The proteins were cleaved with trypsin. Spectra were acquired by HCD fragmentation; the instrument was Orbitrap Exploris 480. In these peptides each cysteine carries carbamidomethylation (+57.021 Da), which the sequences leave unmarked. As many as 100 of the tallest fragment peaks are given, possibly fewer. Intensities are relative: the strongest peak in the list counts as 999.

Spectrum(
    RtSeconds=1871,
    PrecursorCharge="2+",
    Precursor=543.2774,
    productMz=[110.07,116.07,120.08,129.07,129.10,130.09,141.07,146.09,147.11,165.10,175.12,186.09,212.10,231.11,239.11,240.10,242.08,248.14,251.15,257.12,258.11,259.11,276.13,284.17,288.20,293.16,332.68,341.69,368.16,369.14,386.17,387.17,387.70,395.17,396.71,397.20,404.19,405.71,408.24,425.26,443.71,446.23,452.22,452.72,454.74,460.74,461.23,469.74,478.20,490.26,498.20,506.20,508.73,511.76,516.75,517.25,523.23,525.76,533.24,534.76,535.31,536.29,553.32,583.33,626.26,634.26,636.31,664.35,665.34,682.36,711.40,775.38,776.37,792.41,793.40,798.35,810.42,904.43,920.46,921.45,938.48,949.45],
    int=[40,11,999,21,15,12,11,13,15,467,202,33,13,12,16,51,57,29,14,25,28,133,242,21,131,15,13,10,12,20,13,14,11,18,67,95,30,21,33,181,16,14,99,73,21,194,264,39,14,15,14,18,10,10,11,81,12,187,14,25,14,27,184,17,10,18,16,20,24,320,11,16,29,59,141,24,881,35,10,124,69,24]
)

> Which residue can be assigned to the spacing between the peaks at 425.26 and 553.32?
A gap of 128.06 fits glutamine (Q), residue mass 128.06.

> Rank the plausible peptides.
1. FQQEQHLR: 0.99

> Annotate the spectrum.
110.07 = imm. H, 120.08 = imm. F, 175.12 = y1+, 240.10 = QE-H2O internal, 248.14 = a2+, 251.15 = HL internal, 257.12 = QQ internal, 258.11 = QE internal, 259.11 = b2-NH3+, 276.13 = b2+, 288.20 = y2+, 332.68 = y5-H2O++, 341.69 = y5++, 368.16 = QQE-H2O internal, 386.17 = QQE internal, 387.17 = b3-NH3+, 395.17 = EQH internal, 396.71 = y6-H2O++, 397.20 = y6-NH3++, 404.19 = b3+, 405.71 = y6++, 408.24 = y3-NH3+, 425.26 = y3+, 460.74 = y7-H2O++, 461.23 = y7-NH3++, 469.74 = y7++, 523.23 = QEQH internal, 533.24 = b4+, 534.76 = precursor-NH3++, 535.31 = y4-H2O+, 536.29 = y4-NH3+, 553.32 = y4+, 664.35 = y5-H2O+, 665.34 = y5-NH3+, 682.36 = y5+, 792.41 = y6-H2O+, 793.40 = y6-NH3+, 798.35 = b6+, 810.42 = y6+, 920.46 = y7-H2O+, 921.45 = y7-NH3+, 938.48 = y7+

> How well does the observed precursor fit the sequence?
Calculated m/z 543.2780 implies an error of -1.1 ppm.

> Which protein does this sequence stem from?
Napin-1A (P24565, Brassica napus), residues 9 to 16; number of other genes with the same peptide: 3.

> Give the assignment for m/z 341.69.
The signal at m/z 341.69 is annotated y5++: the last 5 residues (EQHLR), charge 2+.